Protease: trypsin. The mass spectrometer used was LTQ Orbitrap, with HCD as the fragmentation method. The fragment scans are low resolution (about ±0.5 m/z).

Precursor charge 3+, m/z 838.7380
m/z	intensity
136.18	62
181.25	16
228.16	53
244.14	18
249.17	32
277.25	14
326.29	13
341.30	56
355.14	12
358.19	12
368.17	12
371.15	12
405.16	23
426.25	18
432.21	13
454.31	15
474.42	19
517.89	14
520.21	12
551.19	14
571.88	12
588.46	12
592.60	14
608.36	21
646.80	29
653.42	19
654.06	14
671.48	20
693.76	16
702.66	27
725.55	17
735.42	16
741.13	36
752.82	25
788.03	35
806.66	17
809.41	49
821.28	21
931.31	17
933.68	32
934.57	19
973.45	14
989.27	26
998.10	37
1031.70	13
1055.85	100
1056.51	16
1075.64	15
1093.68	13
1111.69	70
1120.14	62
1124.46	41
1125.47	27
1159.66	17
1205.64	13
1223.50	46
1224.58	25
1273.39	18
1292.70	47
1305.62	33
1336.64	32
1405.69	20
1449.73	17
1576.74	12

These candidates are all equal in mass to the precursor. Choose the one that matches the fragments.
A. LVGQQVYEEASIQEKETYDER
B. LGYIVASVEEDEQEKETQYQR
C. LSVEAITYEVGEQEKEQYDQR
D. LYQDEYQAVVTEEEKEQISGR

Choose D, LYQDEYQAVVTEEEKEQISGR. Count of matched b and y ions: 1 for A, 1 for B, 2 for C and 13 for D.

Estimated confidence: almost certain, 99%
Annotated peaks: y4 432.21, y9 1075.64, y11 1305.62, y11^2 653.42, y12^2 702.66, y13^2 752.82, y14^2 788.03, y16^2 933.68, y17^2 998.10, y18^2 1055.85, b2 277.25, b3 405.16, b4 520.21, b11-H2O^2 646.80, a2 249.17, immonium Y 136.18